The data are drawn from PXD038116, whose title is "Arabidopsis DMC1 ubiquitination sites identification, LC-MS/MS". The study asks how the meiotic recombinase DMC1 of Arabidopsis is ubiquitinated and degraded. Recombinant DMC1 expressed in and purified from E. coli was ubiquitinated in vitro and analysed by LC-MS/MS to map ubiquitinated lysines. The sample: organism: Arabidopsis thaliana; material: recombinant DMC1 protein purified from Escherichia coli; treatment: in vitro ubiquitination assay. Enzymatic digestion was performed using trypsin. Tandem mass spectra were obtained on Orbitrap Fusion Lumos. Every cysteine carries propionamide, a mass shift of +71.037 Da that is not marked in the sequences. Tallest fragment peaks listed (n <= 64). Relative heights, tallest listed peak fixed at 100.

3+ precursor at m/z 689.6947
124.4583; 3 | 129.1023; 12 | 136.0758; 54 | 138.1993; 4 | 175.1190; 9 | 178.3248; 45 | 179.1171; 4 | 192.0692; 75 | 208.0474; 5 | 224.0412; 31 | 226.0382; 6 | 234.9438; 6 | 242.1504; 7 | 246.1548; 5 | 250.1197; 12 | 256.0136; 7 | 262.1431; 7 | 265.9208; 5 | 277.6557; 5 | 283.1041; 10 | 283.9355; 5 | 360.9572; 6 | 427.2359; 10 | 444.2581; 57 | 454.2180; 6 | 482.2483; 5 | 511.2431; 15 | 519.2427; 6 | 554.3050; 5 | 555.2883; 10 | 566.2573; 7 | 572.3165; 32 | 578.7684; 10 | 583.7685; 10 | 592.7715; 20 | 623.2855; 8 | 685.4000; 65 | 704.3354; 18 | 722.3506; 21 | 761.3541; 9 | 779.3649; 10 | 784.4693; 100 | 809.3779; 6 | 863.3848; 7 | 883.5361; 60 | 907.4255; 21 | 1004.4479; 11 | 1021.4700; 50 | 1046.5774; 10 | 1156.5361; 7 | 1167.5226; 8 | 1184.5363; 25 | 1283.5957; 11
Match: ELDHAGVGQNYVVIQPTAR - 99%
Formula: C90H143N27O29; Calculated mass: 2066.0545 Da; Cleavages seen: 13 of 18; Precursor neutral mass: 2066.062 Da; Residues whose order the peaks leave open: E1-A5, P16-T17
Fragment matches:
124.4583; 3 (unknown) | 129.1023; 12 (unknown) | 136.0758; 54 (imm. Y) | 138.1993; 4 (unknown) | 175.1190; 9 (y1) | 178.3248; 45 (unknown) | 179.1171; 4 (unknown) | 192.0692; 75 (unknown) | 208.0474; 5 (unknown) | 224.0412; 31 (unknown) | 226.0382; 6 (unknown) | 234.9438; 6 (unknown) | 242.1504; 7 (internal-IQ) | 246.1548; 5 (y2) | 250.1197; 12 (unknown) | 256.0136; 7 (unknown) | 262.1431; 7 (unknown) | 265.9208; 5 (unknown) | 277.6557; 5 (y5-H2O(2+)) | 283.1041; 10 (unknown) | 283.9355; 5 (unknown) | 360.9572; 6 (unknown) | 427.2359; 10 (y4-NH3) | 444.2581; 57 (y4) | 454.2180; 6 (b9(2+)) | 482.2483; 5 (unknown) | 511.2431; 15 (b10(2+)) | 519.2427; 6 (unknown) | 554.3050; 5 (y5-H2O) | 555.2883; 10 (y5-NH3) | 566.2573; 7 (b5) | 572.3165; 32 (y5) | 578.7684; 10 (unknown) | 583.7685; 10 (b11-H2O(2+)) | 592.7715; 20 (b11(2+)) | 623.2855; 8 (b6) | 685.4000; 65 (y6) | 704.3354; 18 (b7-H2O) | 722.3506; 21 (b7) | 761.3541; 9 (b8-H2O) | 779.3649; 10 (b8) | 784.4693; 100 (y7) | 809.3779; 6 (unknown) | 863.3848; 7 (unknown) | 883.5361; 60 (y8) | 907.4255; 21 (b9) | 1004.4479; 11 (b10-NH3) | 1021.4700; 50 (b10) | 1046.5774; 10 (unknown) | 1156.5361; 7 (a11) | 1167.5226; 8 (unknown) | 1184.5363; 25 (b11) | 1283.5957; 11 (b12)